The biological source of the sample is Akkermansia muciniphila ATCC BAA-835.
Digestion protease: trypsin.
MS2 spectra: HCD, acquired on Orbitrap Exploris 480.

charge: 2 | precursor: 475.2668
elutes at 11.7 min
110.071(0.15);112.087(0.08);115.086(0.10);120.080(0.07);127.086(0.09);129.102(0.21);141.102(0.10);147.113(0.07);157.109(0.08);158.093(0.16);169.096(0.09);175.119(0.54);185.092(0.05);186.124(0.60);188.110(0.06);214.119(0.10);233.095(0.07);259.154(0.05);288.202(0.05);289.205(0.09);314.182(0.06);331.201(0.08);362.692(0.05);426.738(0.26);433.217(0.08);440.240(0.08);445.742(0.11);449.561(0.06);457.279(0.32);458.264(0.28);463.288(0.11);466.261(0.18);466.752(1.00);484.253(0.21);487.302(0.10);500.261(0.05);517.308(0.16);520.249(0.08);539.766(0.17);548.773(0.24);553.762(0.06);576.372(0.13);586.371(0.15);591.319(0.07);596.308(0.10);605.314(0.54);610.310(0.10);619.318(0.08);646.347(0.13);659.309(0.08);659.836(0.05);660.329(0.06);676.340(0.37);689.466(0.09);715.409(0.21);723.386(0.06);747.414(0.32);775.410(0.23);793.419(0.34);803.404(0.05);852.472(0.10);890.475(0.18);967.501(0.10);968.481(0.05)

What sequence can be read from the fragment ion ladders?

For precursor m/z 475.2668 and charge 2+: neutral mass 948.519 Da.

Starting from water plus a proton (19.018), the y series reads from the C-terminus:
y1 175.119: +156.101 = R
y(n) 517.308: +342.189 = a gap consistent with R + W
y(n) 646.347: +129.039 = E
y(n) 793.419: +147.072 = F
Interval from the last y ion to the full peptide (MH+): 156.11 = R

Here is the b series, read from the N-terminus and starting from a proton (1.007):
b(n) 433.217: +432.210 = residues not identified by this step
b(n) 520.249: +87.032 = S
b(n) 619.318: +99.069 = V
b(n) 676.340: +57.022 = G
b(n) 775.410: +99.070 = V
From the last b ion up to MH+ less water: 156.11 = R

RFESVGVR, calculated mass 948.514 Da, is the peptide that was matched.

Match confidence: confident, 99%
Annotated peaks:
m/z 112.087: immonium R-NH3
m/z 120.080: immonium F
m/z 157.109: y1-H2O
m/z 158.093: y1-NH3
m/z 175.119: y1
m/z 259.154: y5^2+
m/z 314.182: y3-NH3
m/z 433.217: b3
m/z 466.261: precursor-H2O^2+
m/z 466.752: precursor-NH3^2+
m/z 517.308: y5
m/z 520.249: b4
m/z 591.319: a5
m/z 619.318: b5
m/z 646.347: y6
m/z 659.309: b6-NH3
m/z 676.340: b6
m/z 747.414: a7
m/z 775.410: b7
m/z 793.419: y7